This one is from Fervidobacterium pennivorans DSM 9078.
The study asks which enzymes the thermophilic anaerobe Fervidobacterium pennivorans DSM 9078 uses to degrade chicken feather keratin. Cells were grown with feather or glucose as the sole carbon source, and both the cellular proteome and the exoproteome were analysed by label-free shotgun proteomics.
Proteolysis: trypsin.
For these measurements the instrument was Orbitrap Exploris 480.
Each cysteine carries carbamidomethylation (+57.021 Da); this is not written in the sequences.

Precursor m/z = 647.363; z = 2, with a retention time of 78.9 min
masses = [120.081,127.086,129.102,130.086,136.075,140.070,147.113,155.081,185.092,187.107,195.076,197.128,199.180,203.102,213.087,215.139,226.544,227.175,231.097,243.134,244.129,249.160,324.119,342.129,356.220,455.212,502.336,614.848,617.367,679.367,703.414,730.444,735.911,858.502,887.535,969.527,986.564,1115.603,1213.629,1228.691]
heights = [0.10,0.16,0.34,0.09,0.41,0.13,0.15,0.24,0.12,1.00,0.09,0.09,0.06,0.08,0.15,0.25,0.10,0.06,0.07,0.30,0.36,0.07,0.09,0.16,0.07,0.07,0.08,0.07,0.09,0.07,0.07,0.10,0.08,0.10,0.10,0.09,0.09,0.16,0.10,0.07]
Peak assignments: 187.11 = y2 +PA, 244.13 = y3 +G, 703.41 = b6, 887.54 = b8 +LA, 120.08 = Imm-F, 136.08 = Imm-Y
Call: KFNITVLAYGPA 70%